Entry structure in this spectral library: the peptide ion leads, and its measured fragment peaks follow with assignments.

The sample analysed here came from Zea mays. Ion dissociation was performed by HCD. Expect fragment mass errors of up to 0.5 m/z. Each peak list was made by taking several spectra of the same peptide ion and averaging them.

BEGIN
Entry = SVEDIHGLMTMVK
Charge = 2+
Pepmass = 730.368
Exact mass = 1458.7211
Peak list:
1313.7 = 71 [b12] | 1274.7 = 86 [y11 13C] | 1273.7 = 189 [y11] | 1215.6 = 61 [b11 13C] | 1214.6 = 110 [b11] | 1197.7 = 62 [b11-H2O 13C]
1196.6 = 139 [b11-H2O] | 1145.7 = 62 [y10 13C] | 1144.7 = 182 [y10] | 1083.6 = 151 [b10] | 1066.6 = 115 [b10-H2O 13C] | 1065.6 = 317 [b10-H2O]
1029.6 = 151 [y9] | 983.6 = 126 [b9 13C] | 982.6 = 188 [b9] | 951.6 = 78 | 917.6 = 229 [y8 13C] | 916.6 = 679 [y8]
898.6 = 78 [y8-H2O] | 879.5 = 91 | 851.6 = 218 [b8] | 846.6 = 66 | 845.6 = 75 | 780.6 = 182 [y7 13C]
779.5 = 660 [y7] | 770.5 = 133 | 738.4 = 147 [b7] | 733.4 = 78 | 732.4 = 116 | 722.5 = 116
721.6 = 119 [parent-H2O(2+)] | 681.4 = 173 [b6] | 671.4 = 118 | 665.6 = 70 | 653.5 = 163 | 637.5 = 212 [y11(2+)]
628.5 = 117 [y11-H2O(2+)] | 609.5 = 168 [y5] | 573.1 = 93 [y10(2+)] | 544.5 = 68 | 522.4 = 92 | 516.3 = 149 [a5]
515.4 = 125 [y9(2+)] | 481.4 = 61 | 478.3 = 164 [y4] | 458.9 = 370 [y8(2+)] | 439.3 = 69 | 432.2 = 66 [b4 13C]
431.2 = 409 [b4] | 403.3 = 76 [a4] | 377.3 = 102 [y3] | 316.2 = 90 [b3] | 308.3 = 77 | 292.2 = 81
251.2 = 72 | 246.2 = 237 [y2] | 245.1 = 137 | 227.2 = 68 | 187.1 = 517 [b2] | 159.2 = 1000 [a2]
147.1 = 361 [y1] | 136.0 = 100 | 130.2 = 152 [y1-NH3] | 129.5 = 288
END
Estimated confidence: 99%